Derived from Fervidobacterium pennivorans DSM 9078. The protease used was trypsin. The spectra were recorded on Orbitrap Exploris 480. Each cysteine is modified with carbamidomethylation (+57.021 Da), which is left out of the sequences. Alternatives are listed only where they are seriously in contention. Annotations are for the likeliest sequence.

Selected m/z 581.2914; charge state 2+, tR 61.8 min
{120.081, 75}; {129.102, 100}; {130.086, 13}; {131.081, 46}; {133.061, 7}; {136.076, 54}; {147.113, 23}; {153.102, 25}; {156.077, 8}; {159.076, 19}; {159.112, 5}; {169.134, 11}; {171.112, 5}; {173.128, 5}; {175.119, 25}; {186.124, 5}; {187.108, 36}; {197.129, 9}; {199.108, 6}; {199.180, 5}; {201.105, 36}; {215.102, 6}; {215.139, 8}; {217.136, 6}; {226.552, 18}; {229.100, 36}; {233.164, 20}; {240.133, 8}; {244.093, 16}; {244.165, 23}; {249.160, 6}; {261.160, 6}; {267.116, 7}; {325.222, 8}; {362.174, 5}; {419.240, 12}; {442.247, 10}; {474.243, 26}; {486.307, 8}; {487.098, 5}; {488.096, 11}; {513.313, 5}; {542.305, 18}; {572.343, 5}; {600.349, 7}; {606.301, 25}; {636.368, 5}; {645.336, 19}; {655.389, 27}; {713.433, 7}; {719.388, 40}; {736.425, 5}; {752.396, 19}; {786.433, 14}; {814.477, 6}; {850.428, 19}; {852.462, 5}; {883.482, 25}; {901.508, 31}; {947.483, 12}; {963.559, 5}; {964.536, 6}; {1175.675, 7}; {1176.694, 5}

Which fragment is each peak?
175.119 y1; 187.108 a2; 215.102 b2; 442.247 y8-CH4SO^2+; 474.243 y8^2+; 542.305 y5-CH4SO; 606.301 y5; 655.389 y6-CH4SO; 719.388 y6; 786.433 y7-CH4SO; 850.428 y7; 883.482 y8-CH4SO; 947.483 y8

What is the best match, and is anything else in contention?
DVPMIGM[+15.9949]INR
Estimated probability: 99%